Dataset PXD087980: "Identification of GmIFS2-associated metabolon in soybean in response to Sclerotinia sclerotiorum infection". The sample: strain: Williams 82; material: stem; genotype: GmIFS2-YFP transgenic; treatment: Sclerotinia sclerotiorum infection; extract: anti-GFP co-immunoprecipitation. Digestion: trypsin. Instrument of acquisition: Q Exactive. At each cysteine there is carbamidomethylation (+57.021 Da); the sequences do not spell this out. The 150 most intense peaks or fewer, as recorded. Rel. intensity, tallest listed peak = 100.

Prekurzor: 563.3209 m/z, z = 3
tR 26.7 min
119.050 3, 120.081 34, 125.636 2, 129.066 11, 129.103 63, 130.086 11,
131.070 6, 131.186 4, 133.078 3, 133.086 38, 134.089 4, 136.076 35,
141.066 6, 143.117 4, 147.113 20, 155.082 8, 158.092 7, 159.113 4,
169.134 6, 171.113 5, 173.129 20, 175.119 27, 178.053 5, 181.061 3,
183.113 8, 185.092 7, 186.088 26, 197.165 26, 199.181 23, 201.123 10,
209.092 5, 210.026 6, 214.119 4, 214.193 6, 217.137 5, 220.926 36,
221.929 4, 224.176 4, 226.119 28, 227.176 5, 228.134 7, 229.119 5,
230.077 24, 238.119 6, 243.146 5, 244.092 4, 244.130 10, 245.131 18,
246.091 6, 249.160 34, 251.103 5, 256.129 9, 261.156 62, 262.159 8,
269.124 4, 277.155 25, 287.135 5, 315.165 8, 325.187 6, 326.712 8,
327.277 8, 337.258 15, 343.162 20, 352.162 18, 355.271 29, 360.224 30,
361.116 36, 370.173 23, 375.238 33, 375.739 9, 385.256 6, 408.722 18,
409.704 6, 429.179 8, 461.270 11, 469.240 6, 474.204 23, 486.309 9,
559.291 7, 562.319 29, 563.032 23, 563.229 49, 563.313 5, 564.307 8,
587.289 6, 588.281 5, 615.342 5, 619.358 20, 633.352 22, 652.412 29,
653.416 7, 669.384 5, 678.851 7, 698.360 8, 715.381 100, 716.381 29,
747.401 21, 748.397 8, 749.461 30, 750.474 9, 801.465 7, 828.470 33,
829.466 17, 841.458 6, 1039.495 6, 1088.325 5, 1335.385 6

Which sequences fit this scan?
{"KLIMNDLLNATTVNK": "high"}

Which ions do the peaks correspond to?
- 147.113: y1
- 261.156: y2
- 360.224: y3
- 461.270: y4
- 633.352: y6
- 747.401: y7
- 355.271: b3
- 486.309: b4
- 715.381: b6
- 828.470: b7
- 129.103: y1-H2O
- 130.086: y1-NH3
- 243.146: y2-H2O
- 244.130: y2-NH3
- 615.342: y6-H2O
- 224.176: b2-H2O
- 337.258: b3-H2O
- 169.134: b3-H2O++
- 698.360: b6-NH3
- 214.193: a2
- 327.277: a3
- 269.124: internal NAT-H2O
- 287.135: internal NAT
- 315.165: internal TVN
- 343.162: internal NDL
- 361.116: internal MND
- 474.204: internal IMND
- 262.159: y2 M+1
- 716.381: b6 M+1
- 829.466: b7 M+1

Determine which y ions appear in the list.
y1, y2, y3, y4, y6 and y7.

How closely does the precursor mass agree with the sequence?
We calculate m/z 563.3186, so the error is +4.2 ppm.

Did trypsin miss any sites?
Yes, 1: after K1.